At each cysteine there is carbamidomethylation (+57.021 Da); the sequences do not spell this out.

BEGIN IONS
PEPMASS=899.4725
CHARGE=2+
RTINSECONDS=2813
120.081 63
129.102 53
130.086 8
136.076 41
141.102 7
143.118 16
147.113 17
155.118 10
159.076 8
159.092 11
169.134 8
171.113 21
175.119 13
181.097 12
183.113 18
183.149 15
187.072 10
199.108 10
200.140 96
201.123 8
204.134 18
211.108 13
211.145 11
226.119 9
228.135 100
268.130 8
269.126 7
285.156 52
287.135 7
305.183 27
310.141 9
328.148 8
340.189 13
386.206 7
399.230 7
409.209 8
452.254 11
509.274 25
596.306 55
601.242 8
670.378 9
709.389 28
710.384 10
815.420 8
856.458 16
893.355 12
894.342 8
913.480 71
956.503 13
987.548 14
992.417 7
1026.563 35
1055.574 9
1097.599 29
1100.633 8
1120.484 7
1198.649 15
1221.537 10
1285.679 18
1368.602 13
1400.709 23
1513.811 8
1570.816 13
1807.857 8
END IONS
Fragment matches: 147.113 = y1; 204.134 = y2; 305.183 = y3; 452.254 = y4; 509.274 = y5; 596.306 = y6; 709.389 = y7; 856.458 = y8; 913.480 = y9; 1026.563 = y10; 1097.599 = y11; 1198.649 = y12; 1285.679 = y13; 1400.709 = y14; 1570.816 = y16; 228.135 = b2; 285.156 = b3; 129.102 = y1-H2O; 130.086 = y1-NH3; 211.108 = b2-NH3; 268.130 = b3-NH3; 200.140 = a2; 143.118 = int(LG-CO); 159.076 = int(TG); 171.113 = int(LG); 183.113 = int(IS-H2O); 201.123 = int(IS); 120.081 = immonium F
Shortlist:
  NLGIDSTALGFISGFTGK (50%)
  NLGLDSTALGFISGFTGK (50%)

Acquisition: Digestion was done with trypsin. The peptide ions were fragmented by HCD; the mass spectrometer was Q Exactive HF.